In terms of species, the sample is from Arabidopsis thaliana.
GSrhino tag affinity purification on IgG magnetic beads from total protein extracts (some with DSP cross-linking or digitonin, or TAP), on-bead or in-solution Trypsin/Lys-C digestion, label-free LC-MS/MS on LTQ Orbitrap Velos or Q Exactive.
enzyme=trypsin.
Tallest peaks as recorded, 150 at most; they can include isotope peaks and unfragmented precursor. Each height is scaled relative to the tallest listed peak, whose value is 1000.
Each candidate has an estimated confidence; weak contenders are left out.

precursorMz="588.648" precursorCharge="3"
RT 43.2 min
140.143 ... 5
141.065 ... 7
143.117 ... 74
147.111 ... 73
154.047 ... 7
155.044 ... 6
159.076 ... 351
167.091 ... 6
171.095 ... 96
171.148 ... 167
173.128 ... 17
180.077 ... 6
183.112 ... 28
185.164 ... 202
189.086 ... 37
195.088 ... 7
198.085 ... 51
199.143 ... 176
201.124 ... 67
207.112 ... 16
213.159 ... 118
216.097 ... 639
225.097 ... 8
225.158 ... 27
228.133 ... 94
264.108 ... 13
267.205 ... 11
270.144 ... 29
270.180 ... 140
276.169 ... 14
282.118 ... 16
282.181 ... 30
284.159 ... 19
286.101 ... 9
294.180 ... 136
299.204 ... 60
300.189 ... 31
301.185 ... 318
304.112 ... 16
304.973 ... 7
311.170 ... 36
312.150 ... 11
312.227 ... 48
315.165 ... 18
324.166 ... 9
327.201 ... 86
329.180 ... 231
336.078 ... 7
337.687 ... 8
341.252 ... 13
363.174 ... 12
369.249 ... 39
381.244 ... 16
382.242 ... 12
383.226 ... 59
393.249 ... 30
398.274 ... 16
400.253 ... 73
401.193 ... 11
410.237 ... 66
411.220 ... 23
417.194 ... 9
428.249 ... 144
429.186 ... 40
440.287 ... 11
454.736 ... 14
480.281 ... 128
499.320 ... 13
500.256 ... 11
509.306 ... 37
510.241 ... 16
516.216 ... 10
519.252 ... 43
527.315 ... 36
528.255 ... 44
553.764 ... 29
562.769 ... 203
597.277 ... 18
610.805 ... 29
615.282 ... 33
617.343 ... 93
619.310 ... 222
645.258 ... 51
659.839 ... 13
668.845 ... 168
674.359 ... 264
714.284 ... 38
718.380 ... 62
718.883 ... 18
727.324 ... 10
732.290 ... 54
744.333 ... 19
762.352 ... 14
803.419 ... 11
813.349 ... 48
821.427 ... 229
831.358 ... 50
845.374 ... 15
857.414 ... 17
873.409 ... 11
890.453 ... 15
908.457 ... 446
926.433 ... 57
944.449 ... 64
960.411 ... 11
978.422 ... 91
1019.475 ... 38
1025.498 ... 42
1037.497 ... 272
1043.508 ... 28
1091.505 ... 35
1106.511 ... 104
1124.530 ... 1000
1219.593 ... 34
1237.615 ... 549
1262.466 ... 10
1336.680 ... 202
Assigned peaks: 147.111 y1+, 294.180 y2+, 393.249 y3+, 480.281 y4+, 617.343 y5+, 674.359 y6+, 821.427 y7+, 411.220 y7++, 908.457 y8+, 454.736 y8++, 1037.497 y9+, 519.252 y9++, 1124.530 y10+, 562.769 y10++, 1237.615 y11+, 619.310 y11++, 1336.680 y12+, 668.845 y12++, 718.380 y13++, 159.076 b2+, 216.097 b3+, 329.180 b4+, 428.249 b5+, 527.315 b6+, 276.169 y2-H2O+, 803.419 y7-H2O+, 890.453 y8-H2O+, 1106.511 y10-H2O+, 553.764 y10-H2O++, 659.839 y12-H2O++, 141.065 b2-H2O+, 198.085 b3-H2O+, 311.170 b4-H2O+, 410.237 b5-H2O+, 509.306 b6-H2O+, 301.185 a4+, 400.253 a5+, 499.320 a6+, 167.091 int(GH-CO), 171.148 int(VV-CO), 173.128 int(LS-CO), 183.112 int(LS-H2O), 185.164 int(LV-CO), 195.088 int(GH), 199.143 int(VV), 201.124 int(LS), 213.159 int(LV), 225.097 int(HS), 228.133 int(GGL), 264.108 int(GHS-H2O), 270.180 int(GLV), 282.118 int(GHS), 282.181 int(VLS-H2O), 286.101 int(SES-H2O), 300.189 int(VLS), 304.112 int(SES), 312.227 int(LVV), 324.166 int(HSV), 327.201 int(GGLV), 369.249 int(GLVV), 417.194 int(LSES), 429.186 int(SFGH), 718.883 y13++ 13C
First choice: TGGLVVLSESFGHSVFK
Certainty: 0.99
Modifications: none; Theoretical neutral mass: 1762.9254 Da; Explained intensity: 84%; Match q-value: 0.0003; Order taken from the database: T1-G2